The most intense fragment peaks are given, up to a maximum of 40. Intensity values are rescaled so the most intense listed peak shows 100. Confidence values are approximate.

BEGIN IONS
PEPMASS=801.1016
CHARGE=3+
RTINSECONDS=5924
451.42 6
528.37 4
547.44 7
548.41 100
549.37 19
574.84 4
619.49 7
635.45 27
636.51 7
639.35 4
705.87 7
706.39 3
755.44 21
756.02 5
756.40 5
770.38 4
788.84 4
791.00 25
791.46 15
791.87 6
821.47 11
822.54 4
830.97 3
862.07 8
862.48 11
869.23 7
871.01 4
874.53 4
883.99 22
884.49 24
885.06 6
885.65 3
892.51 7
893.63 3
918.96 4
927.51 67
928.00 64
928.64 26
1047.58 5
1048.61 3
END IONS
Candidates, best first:
#1 (+304.21)-EIEGSQVTFDVAWSPK(+304.21)	secure, 99%
Modifications: a TMTpro tag on the N-terminus and a TMTpro tag on K16
Formula: C97[13C]14H171N21[15N]4O33
Mass error: +0.3 ppm
Share of listed intensity explained: 62%
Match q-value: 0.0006
Measured neutral mass: 2400.283 Da
Order not fixed by the main ion series: E1-I2, E3-V7, F9-D10
Fragment annotation: [(451.42, "y1"), (547.44, "b2"), (548.41, "y2"), (549.37, "y2 iso1"), (574.84, "b8²⁺"), (635.45, "y3"), (636.51, "y3 iso1"), (639.35, "b9-H2O²⁺"), (705.87, "b10²⁺"), (755.44, "b11²⁺"), (791.00, "b12²⁺"), (821.47, "y4"), (822.54, "y4 iso1"), (874.53, "y5-H2O"), (883.99, "b13²⁺"), (892.51, "y5"), (893.63, "y5 iso1"), (927.51, "b14²⁺"), (1047.58, "b7"), (1048.61, "b7 iso1")]

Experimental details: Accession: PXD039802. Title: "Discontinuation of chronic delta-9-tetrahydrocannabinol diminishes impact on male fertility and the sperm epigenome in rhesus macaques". Organism: Macaca mulatta. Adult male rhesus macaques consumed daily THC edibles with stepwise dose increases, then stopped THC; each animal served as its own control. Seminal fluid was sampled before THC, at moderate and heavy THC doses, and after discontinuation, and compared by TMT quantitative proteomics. Sample details: run type: fraction series; material: seminal fluid; mixed conditions: pre-THC, moderate THC, heavy THC and post-discontinuation samples plus pooled reference. Protein cleavage by trypsin. Acquisition was done on Orbitrap Fusion. Low-resolution MS/MS; allow 0.5 m/z on fragment masses.